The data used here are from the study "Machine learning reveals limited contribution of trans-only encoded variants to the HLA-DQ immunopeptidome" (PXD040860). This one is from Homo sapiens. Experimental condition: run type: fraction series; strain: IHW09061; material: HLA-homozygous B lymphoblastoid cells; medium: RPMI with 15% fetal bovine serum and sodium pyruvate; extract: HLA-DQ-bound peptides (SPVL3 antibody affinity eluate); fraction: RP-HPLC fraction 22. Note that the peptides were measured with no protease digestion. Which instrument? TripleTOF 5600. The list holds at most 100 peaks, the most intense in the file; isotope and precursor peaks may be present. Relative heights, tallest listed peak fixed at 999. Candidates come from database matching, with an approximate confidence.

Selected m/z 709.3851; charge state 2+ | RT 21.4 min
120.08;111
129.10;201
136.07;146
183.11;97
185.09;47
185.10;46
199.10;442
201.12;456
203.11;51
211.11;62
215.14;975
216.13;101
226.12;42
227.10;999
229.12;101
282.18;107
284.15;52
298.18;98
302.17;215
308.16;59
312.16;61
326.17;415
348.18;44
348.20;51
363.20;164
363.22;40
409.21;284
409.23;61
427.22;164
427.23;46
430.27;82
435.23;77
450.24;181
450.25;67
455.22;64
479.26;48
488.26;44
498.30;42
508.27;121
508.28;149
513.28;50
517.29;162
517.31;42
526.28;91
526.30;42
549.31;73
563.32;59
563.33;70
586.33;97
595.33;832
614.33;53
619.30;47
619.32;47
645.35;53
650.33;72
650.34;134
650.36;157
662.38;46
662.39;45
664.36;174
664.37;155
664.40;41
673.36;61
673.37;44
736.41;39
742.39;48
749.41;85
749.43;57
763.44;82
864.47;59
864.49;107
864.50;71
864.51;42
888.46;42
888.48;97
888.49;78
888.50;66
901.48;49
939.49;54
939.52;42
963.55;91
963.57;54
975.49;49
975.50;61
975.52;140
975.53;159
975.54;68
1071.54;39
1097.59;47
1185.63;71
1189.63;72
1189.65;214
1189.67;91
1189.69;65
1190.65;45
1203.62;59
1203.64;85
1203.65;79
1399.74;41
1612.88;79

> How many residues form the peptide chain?
It contains 13 residues.

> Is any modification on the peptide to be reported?
No reportable modification.

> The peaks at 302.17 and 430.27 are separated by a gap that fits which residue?
Peak-to-peak difference 128.10; matches lysine (K), residue mass 128.09.

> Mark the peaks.
215.14: y2 +PV, 302.17: y3 +S, 430.27: y4 +K, 517.29: y5 +S, 664.37: y6 +F, 763.44: y7 +V, 864.49: y8 +T, 963.55: y9 +V, 1189.65: y11 +PE, 595.33: y11²⁺, 229.12: b2 +EV, 326.17: b3 +P, 455.22: b4 +E, 901.48: b8, 1203.62: b11 +SKS, 284.15: y3-H2O, 586.33: y11-H2O²⁺, 211.11: b2-H2O, 308.16: b3-H2O, 736.41: b7-H2O, 1185.63: b11-H2O, 201.12: a2, 298.18: a3, 427.22: a4, 348.20: internal TVF, 363.20: internal FSK, 435.23: internal TVFS, 450.24: internal FSKS, 526.28: internal PEVTV, 673.36: internal PEVTVF, 120.08: imm F, 1190.65: y11 M+1

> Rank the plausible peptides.
EVPEVTVFSKSPV 99%

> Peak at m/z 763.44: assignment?
The annotation at m/z 763.44 is y7, which stands for the last 7 residues (VFSKSPV), charge 1+.